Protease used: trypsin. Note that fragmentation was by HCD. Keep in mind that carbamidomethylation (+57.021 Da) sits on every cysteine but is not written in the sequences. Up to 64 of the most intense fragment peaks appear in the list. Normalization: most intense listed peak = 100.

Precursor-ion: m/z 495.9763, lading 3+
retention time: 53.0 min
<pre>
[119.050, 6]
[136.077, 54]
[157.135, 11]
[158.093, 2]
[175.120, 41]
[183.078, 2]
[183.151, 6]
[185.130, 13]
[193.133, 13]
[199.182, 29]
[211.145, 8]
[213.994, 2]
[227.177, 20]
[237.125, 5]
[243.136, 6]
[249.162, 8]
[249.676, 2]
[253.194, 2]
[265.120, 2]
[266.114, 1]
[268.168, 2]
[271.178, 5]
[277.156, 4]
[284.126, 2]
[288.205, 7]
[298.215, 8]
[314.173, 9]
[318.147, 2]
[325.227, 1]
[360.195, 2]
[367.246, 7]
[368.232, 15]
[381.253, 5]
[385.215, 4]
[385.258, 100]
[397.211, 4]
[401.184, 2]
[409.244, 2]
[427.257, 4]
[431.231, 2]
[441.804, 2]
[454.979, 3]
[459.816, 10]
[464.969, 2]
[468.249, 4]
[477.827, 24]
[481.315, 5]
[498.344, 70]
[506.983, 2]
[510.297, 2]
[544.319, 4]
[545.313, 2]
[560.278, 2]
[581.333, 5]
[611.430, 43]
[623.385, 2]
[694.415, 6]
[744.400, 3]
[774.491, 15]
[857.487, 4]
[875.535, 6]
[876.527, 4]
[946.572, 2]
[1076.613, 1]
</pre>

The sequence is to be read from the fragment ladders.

The precursor appears at m/z 495.9763 with charge 3+; its neutral mass is 1484.907 Da.

y series (read from the C-terminus; start 19.018, water plus a proton):
y1 175.120: +156.102 = R
y2 288.205: +113.085 = L/I
y3 385.258: +97.053 = P
y4 498.344: +113.086 = L/I
y5 611.430: +113.086 = L/I
y6 774.491: +163.061 = Y
y7 875.535: +101.044 = T
y8 946.572: +71.037 = A
Remainder from the last y ion to MH+: 539.34 = an unread stretch

b ladder (N-terminus first), start = proton (1.007):
b2 227.177: +226.170 = a mass that would fit L/I + L/I
b3 298.215: +71.038 = A

Joining the ladders at b 298.215 and y 946.572: 242.13 = possibly E + L/I, or K + N (order not shown)

These singly charged ions give only part of the sequence: [gap 226.170]A[gap 242.13]ATYLLPLR. L = Leu or Ile.

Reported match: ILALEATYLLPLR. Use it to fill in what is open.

Gap 226.170 -> IL (226.168)
Gap 242.13 -> LE (242.127)
Whole peptide: calculated 1484.897 Da, measured 1484.907.

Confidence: very strong, 98%
Annotated peaks: 136.077: imm Y, 157.135: internal LA-CO, 158.093: y1-NH3+, 175.120: y1+, 183.151: internal LP-CO, 185.130: internal LA, 193.133: y3++, 199.182: a2+, 211.145: internal LP, 227.177: b2+, 237.125: internal TY-CO, 243.136: internal LE, 249.162: internal YL-CO, 249.676: y4++, 265.120: internal TY, 271.178: y2-NH3+, 277.156: internal YL, 288.205: y2+, 298.215: b3+, 314.173: internal ALE, 367.246: y3-H2O+, 368.232: y3-NH3+, 385.258: y3+, 427.257: internal LALE, 481.315: y4-NH3+, 498.344: y4+, 611.430: y5+, 694.415: b7-H2O+, 774.491: y6+, 857.487: b8-H2O+, 875.535: y7+, 946.572: y8+